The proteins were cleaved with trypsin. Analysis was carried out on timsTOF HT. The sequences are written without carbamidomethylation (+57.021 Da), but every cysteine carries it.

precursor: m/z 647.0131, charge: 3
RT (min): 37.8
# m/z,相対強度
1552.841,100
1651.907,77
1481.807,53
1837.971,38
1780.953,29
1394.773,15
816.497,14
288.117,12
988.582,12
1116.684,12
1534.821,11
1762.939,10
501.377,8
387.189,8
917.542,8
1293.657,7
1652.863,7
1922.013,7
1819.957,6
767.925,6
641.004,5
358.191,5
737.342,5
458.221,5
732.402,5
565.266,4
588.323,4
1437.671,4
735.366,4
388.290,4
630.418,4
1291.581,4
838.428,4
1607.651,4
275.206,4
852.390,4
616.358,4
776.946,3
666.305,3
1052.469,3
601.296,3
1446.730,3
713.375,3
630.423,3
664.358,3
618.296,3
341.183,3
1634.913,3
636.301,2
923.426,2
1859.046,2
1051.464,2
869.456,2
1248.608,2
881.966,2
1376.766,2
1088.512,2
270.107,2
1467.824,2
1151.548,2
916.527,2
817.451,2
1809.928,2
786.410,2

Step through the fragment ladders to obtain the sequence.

The precursor ion (m/z 647.0131, charge 3+) has a neutral mass of 1938.017 Da.

The y ions, taken from the C-terminus, build up from water plus a proton (19.018):
y2 275.206: +256.188 = perhaps K + K
y3 388.290: +113.084 = L/I
y4 501.377: +113.087 = L/I
y5 630.418: +129.041 = E
y6 816.497: +186.079 = W
y7 917.542: +101.045 = T
y8 988.582: +71.040 = A
y9 1116.684: +128.102 = K
y11 1394.773: +278.089 = a gap consistent with D + Y, or F + M, or M + M(+15.99)
y12 1481.807: +87.034 = S
y13 1552.841: +71.034 = A
y14 1651.907: +99.066 = V
y15 1780.953: +129.046 = perhaps E
y16 1837.971: +57.018 = G
Step from the final y ion to the whole peptide (MH+): 101.05 = T

In the b series, reading runs from the N-terminus and begins at a proton (1.007):
b? 288.117: +287.110 = a gap consistent with T + W
b? 387.189: +99.072 = V
b? 458.221: +71.032 = A

Partial sequence: TG[gap 129.046]VAS[gap 278.089]KATWELL[gap 256.188]. Leu and Ile weigh the same, so both are written L.

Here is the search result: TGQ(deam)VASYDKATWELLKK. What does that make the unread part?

Q(deam) accounts for the 129.046 gap (calc. 129.043).
YD accounts for the 278.089 gap (calc. 278.090).
KK accounts for the 256.188 gap (calc. 256.190).
Its calculated mass is 1938.010 Da, and the precursor gives 1938.017.

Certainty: fairly confident
Peak assignments:
b3-H2O 270.107
y2 275.206
b3 288.117
b4 387.189
y3 388.290
b5 458.221
y4 501.377
y10++ 616.358
y5 630.418
parent-H2O+++ 641.004
y12-H2O++ 732.402
y13-H2O++ 767.925
y6 816.497
y14-H2O++ 817.451
y15-H2O++ 881.966
y7 917.542
y8 988.582
y9 1116.684
b12-H2O 1291.581
y11-H2O 1376.766
y11 1394.773
y12 1481.807
y13-H2O 1534.821
y13 1552.841
y14 1651.907
y15-H2O 1762.939
y15 1780.953
y16-H2O 1819.957
y16 1837.971